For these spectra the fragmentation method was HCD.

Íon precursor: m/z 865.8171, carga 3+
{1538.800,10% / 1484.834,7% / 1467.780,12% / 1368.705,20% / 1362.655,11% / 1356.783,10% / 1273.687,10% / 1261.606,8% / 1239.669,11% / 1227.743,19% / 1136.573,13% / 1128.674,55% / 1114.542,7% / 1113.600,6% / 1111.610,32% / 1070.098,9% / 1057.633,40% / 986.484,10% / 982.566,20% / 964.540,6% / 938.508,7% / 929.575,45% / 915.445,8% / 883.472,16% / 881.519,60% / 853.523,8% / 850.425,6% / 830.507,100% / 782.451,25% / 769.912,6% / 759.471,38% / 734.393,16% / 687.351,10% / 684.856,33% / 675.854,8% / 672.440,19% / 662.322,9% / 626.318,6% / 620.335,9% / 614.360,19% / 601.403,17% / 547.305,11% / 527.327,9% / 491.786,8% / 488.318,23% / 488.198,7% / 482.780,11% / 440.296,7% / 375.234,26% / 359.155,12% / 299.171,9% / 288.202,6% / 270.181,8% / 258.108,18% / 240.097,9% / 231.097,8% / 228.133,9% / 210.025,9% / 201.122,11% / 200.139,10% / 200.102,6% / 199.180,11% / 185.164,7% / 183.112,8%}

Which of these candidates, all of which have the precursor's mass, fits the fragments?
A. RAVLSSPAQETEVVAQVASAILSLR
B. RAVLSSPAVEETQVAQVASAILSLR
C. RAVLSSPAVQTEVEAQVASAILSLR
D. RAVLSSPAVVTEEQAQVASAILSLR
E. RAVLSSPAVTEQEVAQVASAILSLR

Selected: E, RAVLSSPAVTEQEVAQVASAILSLR. Matches among the b and y ions: 22 for A, 23 for B, 23 for C, 20 for D and 30 for E.

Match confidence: 99%
Matched peaks: y2+ at 288.202, y3+ at 375.234, y4+ at 488.318, y5+ at 601.403, y6+ at 672.440, y7+ at 759.471, y8+ at 830.507, y9+ at 929.575, y10+ at 1057.633, y11+ at 1128.674, y12+ at 1227.743, y13+ at 1356.783, y14+ at 1484.834, b4+ at 440.296, b5+ at 527.327, b6+ at 614.360, b8+ at 782.451, b9+ at 881.519, b10+ at 982.566, b10++ at 491.786, b11+ at 1111.610, b12+ at 1239.669, b12++ at 620.335, b13+ at 1368.705, b13++ at 684.856, b14+ at 1467.780, b14++ at 734.393, b15+ at 1538.800, b15++ at 769.912, b17++ at 883.472, b6-NH3++ at 299.171, b10-H2O++ at 482.780, b11-H2O++ at 547.305, b13-H2O++ at 675.854, a9+ at 853.523, int(LS-H2O) at 183.112, int(AQ) at 200.102, int(QV-CO) at 200.139, int(LS) at 201.122, int(QV) at 228.133, int(TE) at 231.097, int(EQ-H2O) at 240.097, int(EQ) at 258.108, int(TEQ) at 359.155, int(TEQE) at 488.198